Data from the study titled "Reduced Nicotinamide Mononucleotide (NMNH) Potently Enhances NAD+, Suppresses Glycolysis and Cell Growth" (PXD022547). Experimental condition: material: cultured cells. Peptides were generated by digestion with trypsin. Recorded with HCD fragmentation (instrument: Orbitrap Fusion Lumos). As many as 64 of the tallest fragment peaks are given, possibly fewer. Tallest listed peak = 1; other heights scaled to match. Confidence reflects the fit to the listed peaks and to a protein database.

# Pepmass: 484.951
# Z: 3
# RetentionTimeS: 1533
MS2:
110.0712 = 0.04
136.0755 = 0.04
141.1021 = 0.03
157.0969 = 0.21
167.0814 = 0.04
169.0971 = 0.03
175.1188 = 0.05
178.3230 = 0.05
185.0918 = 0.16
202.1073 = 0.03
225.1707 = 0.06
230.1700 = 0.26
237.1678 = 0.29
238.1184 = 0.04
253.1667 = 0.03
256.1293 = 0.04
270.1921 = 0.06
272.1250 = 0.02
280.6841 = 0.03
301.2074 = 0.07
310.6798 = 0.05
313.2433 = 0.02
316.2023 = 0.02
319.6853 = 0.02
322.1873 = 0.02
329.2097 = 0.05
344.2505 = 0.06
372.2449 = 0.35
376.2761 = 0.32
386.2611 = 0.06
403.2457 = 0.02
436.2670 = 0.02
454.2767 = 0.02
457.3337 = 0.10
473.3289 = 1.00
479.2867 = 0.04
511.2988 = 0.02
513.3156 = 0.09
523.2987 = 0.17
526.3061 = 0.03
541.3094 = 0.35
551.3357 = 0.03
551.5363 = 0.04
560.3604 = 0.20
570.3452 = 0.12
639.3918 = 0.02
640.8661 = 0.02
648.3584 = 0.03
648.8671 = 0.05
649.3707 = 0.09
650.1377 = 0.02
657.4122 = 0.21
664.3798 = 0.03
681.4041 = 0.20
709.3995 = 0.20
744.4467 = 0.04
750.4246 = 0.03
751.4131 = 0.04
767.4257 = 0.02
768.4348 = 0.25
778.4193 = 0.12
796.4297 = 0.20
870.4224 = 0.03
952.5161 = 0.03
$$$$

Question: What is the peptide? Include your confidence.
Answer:
  RLPSSPASPSPK(tmt), probability 0.99

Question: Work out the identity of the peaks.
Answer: 376.2761 y1, 473.3289 y2, 237.1678 y2 2+, 560.3604 y3, 280.6841 y3 2+, 657.4122 y4, 329.2097 y4 2+, 744.4467 y5, 648.8671 y11 2+, 270.1921 b2, 454.2767 b4, 541.3094 b5, 319.6853 b6 2+, 709.3995 b7, 796.4297 b8, 253.1667 b2-NH3, 175.1188 b3-H2O 2+, 436.2670 b4-H2O, 523.2987 b5-H2O, 310.6798 b6-H2O 2+, 778.4193 b8-H2O, 513.3156 a5, 681.4041 a7, 768.4348 a8, 141.1021 int(PA-CO), 157.0969 int(PS-CO), 167.0814 int(PS-H2O), 169.0971 int(PA), 185.0918 int(PS), 238.1184 int(SPA-H2O), 256.1293 int(SPA), 272.1250 int(PSS), 230.1700 cleaved tag

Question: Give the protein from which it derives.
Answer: Band 4.1-like protein 1 (EPB41L1, Q9H4G0), residues 537 to 548.